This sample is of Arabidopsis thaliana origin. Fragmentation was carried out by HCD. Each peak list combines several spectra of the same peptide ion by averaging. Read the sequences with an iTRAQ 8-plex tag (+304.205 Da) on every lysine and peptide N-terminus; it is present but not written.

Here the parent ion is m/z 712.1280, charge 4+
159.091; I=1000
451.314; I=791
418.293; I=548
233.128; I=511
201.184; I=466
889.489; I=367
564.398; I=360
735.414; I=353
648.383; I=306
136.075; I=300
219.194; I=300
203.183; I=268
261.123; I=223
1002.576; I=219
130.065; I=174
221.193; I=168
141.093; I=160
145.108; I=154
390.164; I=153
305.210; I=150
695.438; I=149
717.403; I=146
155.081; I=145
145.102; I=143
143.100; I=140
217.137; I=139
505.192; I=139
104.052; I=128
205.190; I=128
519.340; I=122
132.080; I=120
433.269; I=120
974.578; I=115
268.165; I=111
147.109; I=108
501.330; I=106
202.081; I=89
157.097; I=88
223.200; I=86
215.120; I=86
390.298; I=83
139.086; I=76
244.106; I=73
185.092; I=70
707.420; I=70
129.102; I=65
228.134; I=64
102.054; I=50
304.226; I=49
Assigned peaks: immonium W (159.09); y1 (451.31); b1 (418.29); internal PY-CO (233.13); b6 (889.49); y2 (564.40); b4 (735.41); b3 (648.38); immonium Y (136.08); internal PY (261.12); b7 (1002.58); internal PYE (390.16); intact tag (305.21); y3 (695.44); b4-H2O (717.40); internal PG (155.08); internal PYED (505.19); immonium M (104.05); b2 (519.34); a7 (974.58); internal PGL (268.17); b2-H2O (501.33); internal NS (202.08); internal SP-CO (157.10); a1 (390.30); internal GW (244.11); internal SP (185.09); a4 (707.42); internal IN (228.13); immonium E (102.05)
Best candidate: LTESPGLINSSPYEDGWMIK
How sure: probable
Molecular formula: C114[13C]14H201N29[15N]2O39S
Share of listed intensity explained: 70%
Order taken from the database: P5-G6, I8-W17